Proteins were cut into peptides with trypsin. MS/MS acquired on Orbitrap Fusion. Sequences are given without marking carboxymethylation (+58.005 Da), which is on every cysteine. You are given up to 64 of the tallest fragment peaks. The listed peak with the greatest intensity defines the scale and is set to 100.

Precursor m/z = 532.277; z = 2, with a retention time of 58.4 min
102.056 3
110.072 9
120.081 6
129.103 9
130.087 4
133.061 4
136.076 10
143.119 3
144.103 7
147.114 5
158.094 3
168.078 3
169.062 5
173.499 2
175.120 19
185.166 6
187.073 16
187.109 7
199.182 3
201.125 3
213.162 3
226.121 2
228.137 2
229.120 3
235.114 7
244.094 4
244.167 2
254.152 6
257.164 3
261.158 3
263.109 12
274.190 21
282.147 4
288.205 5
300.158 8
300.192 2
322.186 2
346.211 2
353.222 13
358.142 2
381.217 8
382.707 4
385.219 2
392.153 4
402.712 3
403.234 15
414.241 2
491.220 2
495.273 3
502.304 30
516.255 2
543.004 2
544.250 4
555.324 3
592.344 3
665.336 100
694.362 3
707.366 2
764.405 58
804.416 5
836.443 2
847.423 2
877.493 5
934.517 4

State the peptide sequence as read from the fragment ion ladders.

The precursor is at m/z 532.277, its charge is 2+, and its neutral mass is 1062.539 Da.

y fragments, read from the C-terminus, starting with one water and one proton (19.018):
y1 175.120: +156.102 = R
y2 274.190: +99.070 = V
y3 403.234: +129.044 = E
y4 502.304: +99.070 = V
y5 665.336: +163.032 = M(+31.99)
y6 764.405: +99.069 = V
y7 877.493: +113.088 = L/I
y8 934.517: +57.024 = G
What remains between the final y ion and the whole peptide (MH+)? 129.03 = E

b-ion ladder, read starting at the N-terminus, from a single proton (1.007):
b 187.073: +186.066 = a gap, perhaps W, or A + D, or E + G
b 300.158: +113.085 = L/I

Assigned peptide EGLVM(diox)VEVR, theoretical mass 1062.538 Da. The mass differences alone cannot distinguish L from I.

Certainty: 0.90
Fragment assignments:
y1	175.120
y2	274.190
y3	403.234
y4	502.304
y5	665.336
y6	764.405
y6^2	382.707
y7	877.493
y8	934.517
b2	187.073
b3	300.158
y1-NH3	158.094
y2-NH3	257.164
y3-H2O	385.219
b2-H2O	169.062
b3-H2O	282.147
b4-H2O	381.217
b5-H2O	544.250
a1	102.056
LV-CO internal	185.166
VE-CO internal	201.125
LV internal	213.162
VE internal	229.120
VM(diox)-CO internal	235.114
VM(diox) internal	263.109
M(diox)VE internal	392.153
VM(diox)VE internal	491.220